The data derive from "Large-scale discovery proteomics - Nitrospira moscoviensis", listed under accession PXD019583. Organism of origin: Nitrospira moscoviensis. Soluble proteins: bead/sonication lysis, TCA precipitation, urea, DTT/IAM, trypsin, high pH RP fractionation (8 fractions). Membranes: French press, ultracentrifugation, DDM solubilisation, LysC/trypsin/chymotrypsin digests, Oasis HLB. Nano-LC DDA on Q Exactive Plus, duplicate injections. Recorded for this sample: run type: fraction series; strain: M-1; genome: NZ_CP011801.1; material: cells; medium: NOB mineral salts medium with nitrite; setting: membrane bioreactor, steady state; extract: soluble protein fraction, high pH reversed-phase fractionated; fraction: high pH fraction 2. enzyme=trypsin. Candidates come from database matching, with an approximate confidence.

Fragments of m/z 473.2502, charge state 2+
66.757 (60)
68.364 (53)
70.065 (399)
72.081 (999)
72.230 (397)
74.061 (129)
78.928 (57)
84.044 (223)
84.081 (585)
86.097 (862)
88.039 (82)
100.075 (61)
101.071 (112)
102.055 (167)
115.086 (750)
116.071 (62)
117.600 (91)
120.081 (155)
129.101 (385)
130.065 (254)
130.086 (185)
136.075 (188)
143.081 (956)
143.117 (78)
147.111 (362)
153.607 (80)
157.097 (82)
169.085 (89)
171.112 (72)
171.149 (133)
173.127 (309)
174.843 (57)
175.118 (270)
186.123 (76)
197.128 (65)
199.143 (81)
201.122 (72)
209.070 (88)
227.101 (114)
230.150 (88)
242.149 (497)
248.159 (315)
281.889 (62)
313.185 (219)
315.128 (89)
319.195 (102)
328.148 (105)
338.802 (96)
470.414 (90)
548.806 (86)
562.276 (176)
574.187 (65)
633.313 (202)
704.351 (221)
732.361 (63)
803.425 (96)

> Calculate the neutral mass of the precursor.
944.486 Da, found by subtracting 1.00728 from the m/z and multiplying the difference by 2.

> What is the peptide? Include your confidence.
(carb)-VVAAGADATK
Estimated probability: 0.90

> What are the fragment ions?
72.081 -> imm V; 143.081 -> b1; 115.086 -> a1; 84.081 -> imm K-NH3; 242.149 -> b2; 129.101 -> y1-H2O; 147.111 -> y1; 248.159 -> y2; 704.351 -> y8; 313.185 -> b3; 633.313 -> y7; 130.086 -> y1-NH3; 562.276 -> y6; 74.061 -> imm T; 319.195 -> y3; 803.425 -> y9; 315.128 -> internal-AGAD; 230.150 -> y2-H2O; 88.039 -> imm D; 143.117 -> internal-VA-CO; 171.112 -> internal-VA

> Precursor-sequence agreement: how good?
The computed m/z is 473.2536; the error is therefore -7.3 ppm.

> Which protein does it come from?
CBS domain-containing protein (NITMOv2_1775, A0A0K2GB69), residues 59 to 68.

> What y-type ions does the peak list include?
y1, y2, y3, y6, y7, y8 and y9.

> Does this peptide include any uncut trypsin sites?
No missed sites.